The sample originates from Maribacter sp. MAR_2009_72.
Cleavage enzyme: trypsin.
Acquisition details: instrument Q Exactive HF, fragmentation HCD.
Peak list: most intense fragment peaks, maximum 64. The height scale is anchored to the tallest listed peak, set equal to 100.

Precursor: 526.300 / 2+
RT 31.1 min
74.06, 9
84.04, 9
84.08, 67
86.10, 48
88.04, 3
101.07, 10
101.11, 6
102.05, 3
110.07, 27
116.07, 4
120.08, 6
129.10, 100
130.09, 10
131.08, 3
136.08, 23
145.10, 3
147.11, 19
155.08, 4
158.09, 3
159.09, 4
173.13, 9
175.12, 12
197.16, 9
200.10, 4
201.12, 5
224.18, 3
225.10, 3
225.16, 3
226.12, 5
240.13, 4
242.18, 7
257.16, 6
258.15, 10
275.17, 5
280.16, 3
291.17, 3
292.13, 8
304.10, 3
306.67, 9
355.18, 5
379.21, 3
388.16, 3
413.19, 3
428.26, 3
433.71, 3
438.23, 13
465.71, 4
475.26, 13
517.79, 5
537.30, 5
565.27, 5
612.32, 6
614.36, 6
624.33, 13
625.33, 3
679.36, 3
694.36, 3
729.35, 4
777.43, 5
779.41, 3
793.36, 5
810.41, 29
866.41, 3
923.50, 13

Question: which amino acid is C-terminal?
Lysine, written K.

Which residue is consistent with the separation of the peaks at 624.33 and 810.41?
That is a gap of 186.08, so it matches tryptophan (W) (residue mass 186.08).

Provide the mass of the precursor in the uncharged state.
The expression (m/z − 1.00728) × 2 evaluates to 1050.585 Da.

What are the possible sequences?
KLWSVYQK
Assignment confidence: very high, 99%

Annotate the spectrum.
{"147.11": "y1", "275.17": "y2", "438.23": "y3", "537.30": "y4", "624.33": "y5", "810.41": "y6", "923.50": "y7", "242.18": "b2", "428.26": "b3", "614.36": "b5", "777.43": "b6", "129.10": "y1-H2O", "130.09": "y1-NH3", "257.16": "y2-H2O", "258.15": "y2-NH3", "224.18": "b2-H2O", "225.16": "b2-NH3", "101.11": "a1", "517.79": "prec-NH3++", "84.04": "imm Q-NH3", "84.08": "imm K-NH3", "86.10": "imm L/I", "101.07": "imm Q", "136.08": "imm Y", "159.09": "imm W"}

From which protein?
Polyphosphate:nucleotide phosphotransferase, PPK2 family (SAMN05192545_2299, A0ABY0UM93, Maribacter dokdonensis), residues 217 to 224; it is shared, with other genes numbering 1.

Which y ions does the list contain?
y1, y2, y3, y4, y5, y6 and y7.